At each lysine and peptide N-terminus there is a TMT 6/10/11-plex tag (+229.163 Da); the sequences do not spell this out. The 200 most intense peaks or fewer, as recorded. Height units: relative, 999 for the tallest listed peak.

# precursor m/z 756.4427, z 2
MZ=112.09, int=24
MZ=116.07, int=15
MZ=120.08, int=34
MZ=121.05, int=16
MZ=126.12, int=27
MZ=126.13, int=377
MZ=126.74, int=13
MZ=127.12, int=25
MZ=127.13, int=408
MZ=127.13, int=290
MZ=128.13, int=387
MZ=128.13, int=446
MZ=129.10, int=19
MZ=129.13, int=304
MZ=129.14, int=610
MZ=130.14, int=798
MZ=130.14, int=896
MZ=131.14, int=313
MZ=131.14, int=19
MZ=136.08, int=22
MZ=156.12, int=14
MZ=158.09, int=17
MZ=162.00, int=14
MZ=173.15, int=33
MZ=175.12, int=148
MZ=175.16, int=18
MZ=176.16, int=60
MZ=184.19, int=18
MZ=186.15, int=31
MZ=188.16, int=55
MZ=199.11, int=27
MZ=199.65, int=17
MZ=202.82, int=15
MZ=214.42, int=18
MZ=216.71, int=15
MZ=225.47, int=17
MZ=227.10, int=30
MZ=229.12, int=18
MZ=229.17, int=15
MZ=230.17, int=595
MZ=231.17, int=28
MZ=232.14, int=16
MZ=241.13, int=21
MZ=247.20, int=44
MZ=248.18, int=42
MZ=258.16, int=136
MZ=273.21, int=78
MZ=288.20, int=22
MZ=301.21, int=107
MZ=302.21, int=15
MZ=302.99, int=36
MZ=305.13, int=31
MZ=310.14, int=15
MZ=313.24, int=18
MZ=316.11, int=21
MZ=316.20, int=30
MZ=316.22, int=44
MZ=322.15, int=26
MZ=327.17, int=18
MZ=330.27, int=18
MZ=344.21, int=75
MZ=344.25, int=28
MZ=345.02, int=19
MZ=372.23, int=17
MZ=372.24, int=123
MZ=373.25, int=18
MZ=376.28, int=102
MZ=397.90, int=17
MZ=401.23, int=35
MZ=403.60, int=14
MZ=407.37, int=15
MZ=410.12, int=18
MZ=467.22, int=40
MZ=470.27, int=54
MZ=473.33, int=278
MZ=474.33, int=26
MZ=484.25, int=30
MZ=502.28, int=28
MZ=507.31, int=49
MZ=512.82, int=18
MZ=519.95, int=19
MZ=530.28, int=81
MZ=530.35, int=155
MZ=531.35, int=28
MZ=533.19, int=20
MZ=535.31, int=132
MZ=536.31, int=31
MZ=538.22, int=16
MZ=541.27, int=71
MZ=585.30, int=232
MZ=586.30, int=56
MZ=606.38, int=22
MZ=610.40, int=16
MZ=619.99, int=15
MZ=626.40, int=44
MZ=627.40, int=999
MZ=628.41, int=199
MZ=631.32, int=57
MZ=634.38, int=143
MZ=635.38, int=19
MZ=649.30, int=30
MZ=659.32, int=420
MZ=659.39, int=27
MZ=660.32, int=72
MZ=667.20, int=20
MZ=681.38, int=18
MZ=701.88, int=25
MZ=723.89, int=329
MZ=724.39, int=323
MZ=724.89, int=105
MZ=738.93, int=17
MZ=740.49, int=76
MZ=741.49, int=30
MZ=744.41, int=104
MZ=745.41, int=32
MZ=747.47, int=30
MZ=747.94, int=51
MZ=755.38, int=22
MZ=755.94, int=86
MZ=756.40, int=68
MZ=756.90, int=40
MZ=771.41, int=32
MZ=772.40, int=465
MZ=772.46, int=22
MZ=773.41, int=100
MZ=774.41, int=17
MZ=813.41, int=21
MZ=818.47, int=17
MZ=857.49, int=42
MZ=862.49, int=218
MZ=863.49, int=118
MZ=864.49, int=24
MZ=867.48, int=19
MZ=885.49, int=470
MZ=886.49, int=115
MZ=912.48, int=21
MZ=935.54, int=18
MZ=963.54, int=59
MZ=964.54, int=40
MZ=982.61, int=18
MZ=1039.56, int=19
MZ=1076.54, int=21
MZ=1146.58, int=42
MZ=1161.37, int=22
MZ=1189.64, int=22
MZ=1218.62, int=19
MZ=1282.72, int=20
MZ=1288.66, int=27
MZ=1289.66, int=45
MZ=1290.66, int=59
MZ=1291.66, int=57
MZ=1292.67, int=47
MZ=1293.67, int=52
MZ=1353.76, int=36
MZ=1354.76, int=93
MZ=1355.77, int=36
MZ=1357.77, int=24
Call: NGEEIIPGPK (high)
Modified residues: only the fixed ones
Elemental formula: C62[13C]8H116N14[15N]2O20
Calculated mass: 1510.8761 Da
Error: -3.5 ppm
Matched intensity: 66%
Cleavages seen: 9 of 9
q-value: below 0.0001
Species: Equus caballus
Observed mass: 1510.871 Da
Stretches of unproven order: none
Ions assigned:
mz,ion
627.40,y4
130.14,reporter
130.14,reporter
129.14,reporter
230.17,cleaved tag
885.49,b6
772.40,b5
128.13,reporter
659.32,b4
127.13,reporter
128.13,reporter
126.13,reporter
131.14,reporter
129.13,reporter
127.13,reporter
473.33,y2
628.41,y4 13C
530.35,y3
886.49,b6 13C
744.41,a5
376.28,y1
773.41,b5 13C
530.28,b3
740.49,y5
344.21,b1
660.32,b4 13C
631.32,a4
747.94,prec-NH3++
316.22,a1
857.49,a6
401.23,b2
745.41,a5 13C
741.49,y5 13C
531.35,y3 13C
231.17,cleaved tag 13C
502.28,a3
126.12,reporter
474.33,y2 13C
127.12,reporter
316.11,internal GEE
867.48,b6-H2O
1039.56,b8
131.14,reporter
982.61,y7
774.41,b5 13C2
Further peaks fit a co-eluting peptide: AAYVLDTPEM(+15.99)R, 2+, precursor 755.89. Ions: y1 175.12, y2 322.15, b2 372.24, b3 535.31, b4 634.38, y5 649.30, b5 747.47, b6 862.49, b7 963.54, b9 1189.64

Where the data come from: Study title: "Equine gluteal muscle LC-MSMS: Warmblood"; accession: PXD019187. This sample is of Equus caballus origin. The digest was prepared with trypsin. These spectra were measured on Q Exactive HF.